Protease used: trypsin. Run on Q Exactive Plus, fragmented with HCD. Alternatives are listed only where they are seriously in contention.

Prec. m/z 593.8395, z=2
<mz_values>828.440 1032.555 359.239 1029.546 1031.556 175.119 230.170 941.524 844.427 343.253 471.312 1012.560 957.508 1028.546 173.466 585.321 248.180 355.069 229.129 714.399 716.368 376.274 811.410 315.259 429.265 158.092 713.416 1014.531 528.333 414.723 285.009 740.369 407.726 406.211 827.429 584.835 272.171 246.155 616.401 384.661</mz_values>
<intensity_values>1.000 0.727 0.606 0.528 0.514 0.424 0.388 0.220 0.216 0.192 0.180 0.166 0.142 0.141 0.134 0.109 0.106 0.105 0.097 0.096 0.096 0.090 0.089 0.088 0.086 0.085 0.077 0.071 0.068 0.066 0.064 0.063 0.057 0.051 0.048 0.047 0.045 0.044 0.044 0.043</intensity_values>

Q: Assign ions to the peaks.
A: y1-17 (158.09) | y1 (175.12) | y2-17 (229.13) | tag ion (230.17) | y2 (246.16) | a1 (315.26) | b1 (343.25) | y3 (359.24) | b2 (471.31) | precursor-18^2 (584.84) | precursor-17^2 (585.32) | b4 (713.42) | y6 (716.37) | b5-17 (811.41) | b5 (828.44) | y7 (844.43) | b6 (941.52) | b7 (1012.56)

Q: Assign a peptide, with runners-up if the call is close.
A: [+229.1629]-LQNQDLAR
Confidence: high, 99%
Other candidates: none

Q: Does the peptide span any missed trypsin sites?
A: Missed cleavages: none.

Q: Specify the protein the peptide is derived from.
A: FHA domain-containing protein (CTHT_0004180, G0RZU1, Chaetomium thermophilum), residues 395 to 402.

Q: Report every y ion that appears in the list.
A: y1, y2, y3, y6 and y7.